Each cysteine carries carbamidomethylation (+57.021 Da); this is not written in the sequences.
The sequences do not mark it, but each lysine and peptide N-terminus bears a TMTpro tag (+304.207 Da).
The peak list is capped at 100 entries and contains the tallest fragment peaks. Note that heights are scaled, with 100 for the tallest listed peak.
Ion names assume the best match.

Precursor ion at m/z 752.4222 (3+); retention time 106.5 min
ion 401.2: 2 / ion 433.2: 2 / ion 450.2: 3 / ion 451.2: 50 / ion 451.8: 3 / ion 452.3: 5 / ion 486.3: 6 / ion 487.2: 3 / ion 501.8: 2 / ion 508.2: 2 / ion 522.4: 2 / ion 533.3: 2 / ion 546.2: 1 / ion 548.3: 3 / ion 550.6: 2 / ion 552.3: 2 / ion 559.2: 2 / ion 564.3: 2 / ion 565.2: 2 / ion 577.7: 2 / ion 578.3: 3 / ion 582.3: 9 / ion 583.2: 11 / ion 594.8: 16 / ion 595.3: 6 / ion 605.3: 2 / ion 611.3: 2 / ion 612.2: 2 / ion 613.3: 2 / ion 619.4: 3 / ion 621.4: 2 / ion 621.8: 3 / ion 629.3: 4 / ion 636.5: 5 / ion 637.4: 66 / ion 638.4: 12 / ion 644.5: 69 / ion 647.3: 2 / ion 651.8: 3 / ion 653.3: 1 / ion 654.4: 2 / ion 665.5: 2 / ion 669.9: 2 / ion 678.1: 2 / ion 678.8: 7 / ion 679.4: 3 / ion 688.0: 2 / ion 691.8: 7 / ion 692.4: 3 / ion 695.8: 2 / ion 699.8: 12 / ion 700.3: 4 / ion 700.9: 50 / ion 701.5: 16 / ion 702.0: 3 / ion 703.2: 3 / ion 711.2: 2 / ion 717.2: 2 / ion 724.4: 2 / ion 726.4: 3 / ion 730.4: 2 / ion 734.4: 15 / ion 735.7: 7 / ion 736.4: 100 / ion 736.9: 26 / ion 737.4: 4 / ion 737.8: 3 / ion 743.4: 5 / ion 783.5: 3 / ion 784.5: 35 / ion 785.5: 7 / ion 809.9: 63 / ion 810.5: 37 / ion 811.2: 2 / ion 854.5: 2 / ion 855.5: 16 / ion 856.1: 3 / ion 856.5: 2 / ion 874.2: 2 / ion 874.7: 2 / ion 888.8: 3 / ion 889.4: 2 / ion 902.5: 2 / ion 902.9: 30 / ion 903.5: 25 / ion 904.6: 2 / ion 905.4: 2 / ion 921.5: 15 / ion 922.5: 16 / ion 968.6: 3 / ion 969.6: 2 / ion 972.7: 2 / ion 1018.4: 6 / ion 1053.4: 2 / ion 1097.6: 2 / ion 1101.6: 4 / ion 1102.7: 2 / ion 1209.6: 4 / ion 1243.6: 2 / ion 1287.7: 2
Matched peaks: 451.2 y1 +K; 637.4 y2 +W; 784.5 y3 +F; 855.5 y4 +A; 968.6 y5 +L; 548.3 b3 +AAT; 594.8 b9++; 644.5 b10++ +V; 700.9 b11++ +L; 736.4 b12++ +A; 809.9 b13++ +F; 902.9 b14++ +W; 638.4 y2 13C; 785.5 y3 13C; 969.6 y5 13C
Candidate: AATPEDLDAVLAFWK
Confidence: probable
Formula: C93[13C]14H165N19[15N]4O29 | Precursor error: -2.1 ppm | Share of listed intensity explained: 57% | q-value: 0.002 | Source protein: N-acetyltransferase domain-containing protein (KY5_0392, A0A291Q102) | Organism: Streptomyces formicae | Order taken from the database: A1-T3, P4-A9

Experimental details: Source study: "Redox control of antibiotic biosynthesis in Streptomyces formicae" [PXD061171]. Biological source: Streptomyces formicae. Conditions of this sample: material: whole-cell biomass; medium: SFM agar; time: 5 days growth. The peptides result from digestion with trypsin. Instrument: Orbitrap Eclipse (fragmentation by CID). Fragment masses are of low resolution, good to about 0.5 m/z.